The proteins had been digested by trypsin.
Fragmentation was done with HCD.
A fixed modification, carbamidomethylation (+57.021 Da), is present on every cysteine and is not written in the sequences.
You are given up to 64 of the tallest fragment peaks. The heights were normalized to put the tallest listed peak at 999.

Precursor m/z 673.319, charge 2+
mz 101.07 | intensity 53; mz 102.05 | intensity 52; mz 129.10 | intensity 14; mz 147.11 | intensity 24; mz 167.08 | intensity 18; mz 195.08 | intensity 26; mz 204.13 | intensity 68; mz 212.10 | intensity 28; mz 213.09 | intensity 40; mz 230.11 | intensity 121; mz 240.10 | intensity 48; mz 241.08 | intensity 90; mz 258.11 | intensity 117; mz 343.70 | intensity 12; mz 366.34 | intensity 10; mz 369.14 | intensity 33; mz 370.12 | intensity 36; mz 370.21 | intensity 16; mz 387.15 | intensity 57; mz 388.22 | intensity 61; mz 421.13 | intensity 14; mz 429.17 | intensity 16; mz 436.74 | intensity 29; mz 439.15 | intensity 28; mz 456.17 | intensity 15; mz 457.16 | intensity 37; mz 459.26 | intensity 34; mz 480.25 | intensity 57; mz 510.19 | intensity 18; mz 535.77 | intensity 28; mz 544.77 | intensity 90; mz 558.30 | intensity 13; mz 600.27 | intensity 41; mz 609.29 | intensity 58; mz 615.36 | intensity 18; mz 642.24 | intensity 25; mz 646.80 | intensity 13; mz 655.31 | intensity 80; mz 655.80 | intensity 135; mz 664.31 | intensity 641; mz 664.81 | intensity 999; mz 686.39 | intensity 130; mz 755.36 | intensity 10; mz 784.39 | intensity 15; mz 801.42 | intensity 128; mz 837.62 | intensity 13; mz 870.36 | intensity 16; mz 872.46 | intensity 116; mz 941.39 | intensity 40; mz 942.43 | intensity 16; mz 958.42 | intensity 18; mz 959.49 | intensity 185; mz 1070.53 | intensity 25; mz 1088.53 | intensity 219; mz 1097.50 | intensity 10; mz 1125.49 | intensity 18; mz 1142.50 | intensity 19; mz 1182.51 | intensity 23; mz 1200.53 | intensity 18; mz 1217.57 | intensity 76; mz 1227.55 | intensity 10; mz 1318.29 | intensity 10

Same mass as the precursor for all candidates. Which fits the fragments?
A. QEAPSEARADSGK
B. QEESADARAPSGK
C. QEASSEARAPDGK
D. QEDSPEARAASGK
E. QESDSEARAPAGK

B, which is QEESADARAPSGK. Matching b and y ions: 9 for A, 21 for B, 9 for C, 9 for D and 9 for E.

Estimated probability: 0.99
Fragment assignments: y1 at 147.11, y2 at 204.13, y4 at 388.22, y5 at 459.26, y6 at 615.36, y7 at 686.39, y7^2 at 343.70, y8 at 801.42, y9 at 872.46, y9^2 at 436.74, y10 at 959.49, y10^2 at 480.25, y11 at 1088.53, y11^2 at 544.77, y12 at 1217.57, y12^2 at 609.29, b2 at 258.11, b3 at 387.15, b9 at 958.42, b11 at 1142.50, b12^2 at 600.27, y1-H2O at 129.10, y4-H2O at 370.21, y8-NH3 at 784.39, y11-H2O at 1070.53, y11-H2O^2 at 535.77, y12-NH3 at 1200.53, b2-H2O at 240.10, b2-NH3 at 241.08, b3-H2O at 369.14, b3-NH3 at 370.12, b4-H2O at 456.17, b4-NH3 at 457.16, b6-H2O at 642.24, b8-NH3 at 870.36, b9-NH3 at 941.39, b11-NH3 at 1125.49, b12-NH3 at 1182.51, a1 at 101.07, a2 at 230.11, precursor-H2O^2 at 664.31, precursor-NH3^2 at 664.81, E immonium at 102.05